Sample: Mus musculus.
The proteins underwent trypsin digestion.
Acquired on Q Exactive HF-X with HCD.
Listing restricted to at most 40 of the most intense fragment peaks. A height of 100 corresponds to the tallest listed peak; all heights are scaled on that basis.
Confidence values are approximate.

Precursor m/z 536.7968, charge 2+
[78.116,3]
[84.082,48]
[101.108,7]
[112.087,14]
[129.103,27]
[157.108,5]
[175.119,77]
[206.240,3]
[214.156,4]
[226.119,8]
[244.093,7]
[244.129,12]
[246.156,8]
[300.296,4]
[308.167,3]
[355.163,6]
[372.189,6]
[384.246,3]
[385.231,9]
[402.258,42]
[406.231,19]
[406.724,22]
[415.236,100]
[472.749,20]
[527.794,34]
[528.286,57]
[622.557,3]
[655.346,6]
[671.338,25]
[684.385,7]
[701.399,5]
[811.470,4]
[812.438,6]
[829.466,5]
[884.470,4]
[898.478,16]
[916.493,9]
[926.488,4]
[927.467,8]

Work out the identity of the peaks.
y1 (175.12) | y3 (402.26) | y7 (829.47) | y7++ (415.24) | y8++ (472.75) | b2 (244.13) | b3 (372.19) | b6 (671.34) | b8 (898.48) | y1-H2O (157.11) | y3-H2O (384.25) | y3-NH3 (385.23) | y6-NH3 (684.39) | y7-NH3 (812.44) | y7-H2O++ (406.23) | y7-NH3++ (406.72) | y8-H2O (926.49) | y8-NH3 (927.47) | b2-H2O (226.12) | b3-NH3 (355.16) | a1 (101.11) | parent-H2O++ (527.79) | parent-NH3++ (528.29) | internal DQ (244.09) | immonium K-NH3 (84.08) | immonium R-NH3 (112.09)

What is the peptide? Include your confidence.
1. KDQLADARR (near certain)

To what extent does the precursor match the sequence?
Error +0.5 ppm vs. calculated m/z 536.7965.

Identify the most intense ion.
That peak, m/z 415.236, is y7++: the last 7 residues (QLADARR), charge 2+.

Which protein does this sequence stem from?
DNA topoisomerase 1 (Top1, Q04750), residues 657 to 665 (other genes whose proteins hold it: 1).